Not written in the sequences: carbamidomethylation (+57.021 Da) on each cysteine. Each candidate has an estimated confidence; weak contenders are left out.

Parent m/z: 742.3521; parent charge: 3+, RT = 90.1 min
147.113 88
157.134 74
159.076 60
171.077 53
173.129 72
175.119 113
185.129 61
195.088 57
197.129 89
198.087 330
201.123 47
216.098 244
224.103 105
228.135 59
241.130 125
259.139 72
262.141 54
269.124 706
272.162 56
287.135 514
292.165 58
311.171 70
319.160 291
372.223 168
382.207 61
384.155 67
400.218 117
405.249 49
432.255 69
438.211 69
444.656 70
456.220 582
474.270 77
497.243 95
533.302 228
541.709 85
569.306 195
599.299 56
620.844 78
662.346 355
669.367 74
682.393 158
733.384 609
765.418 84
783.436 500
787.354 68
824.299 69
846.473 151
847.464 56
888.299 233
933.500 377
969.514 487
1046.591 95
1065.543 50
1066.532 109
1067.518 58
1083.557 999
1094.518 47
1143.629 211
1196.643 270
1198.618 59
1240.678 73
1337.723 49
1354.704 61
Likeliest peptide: YKECCM(+15.99)PPPLSLAETSAVR [almost certain, 99%]
Mods: oxidation on M6 | Molecular formula: C94H153N25O31S3 | Calculated monoisotopic mass: 2224.0326 Da | Precursor error: +0.8 ppm | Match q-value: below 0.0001
Annotated peaks:
147.113 88 ?
157.134 74 ?
159.076 60 ?
171.077 53 ?
173.129 72 ?
175.119 113 y1
185.129 61 ?
195.088 57 ?
197.129 89 ?
198.087 330 ?
201.123 47 ?
216.098 244 ?
224.103 105 ?
228.135 59 ?
241.130 125 ?
259.139 72 ?
262.141 54 ?
269.124 706 ?
272.162 56 int SLA
287.135 514 ?
292.165 58 b2
311.171 70 ?
319.160 291 ?
372.223 168 ?
382.207 61 ?
384.155 67 ?
400.218 117 ?
405.249 49 int PPPL
432.255 69 y4
438.211 69 ?
444.656 70 b6^2
456.220 582 ?
474.270 77 ?
497.243 95 ?
533.302 228 y5
541.709 85 b8^2
569.306 195 ?
599.299 56 ?
620.844 78 y12^2
662.346 355 y6
669.367 74 y13^2
682.393 158 ?
733.384 609 y7
765.418 84 ?
783.436 500 ?
787.354 68 ?
824.299 69 b6-CH4SO
846.473 151 y8
847.464 56 ?
888.299 233 b6
933.500 377 y9
969.514 487 ?
1046.591 95 y10
1065.543 50 ?
1066.532 109 ?
1067.518 58 ?
1083.557 999 ?
1094.518 47 ?
1143.629 211 y11
1196.643 270 ?
1198.618 59 ?
1240.678 73 y12
1337.723 49 y13
1354.704 61 ?

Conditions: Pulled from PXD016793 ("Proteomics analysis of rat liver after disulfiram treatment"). Sample species: Rattus norvegicus. Experimental condition: strain: Sprague-Dawley; material: liver; treatment: disulfiram; dose: 100 mg/kg body weight; medium: standard diet; time: 12 weeks. Protein cleavage by trypsin. The spectra come from Q Exactive, and fragmentation was by HCD.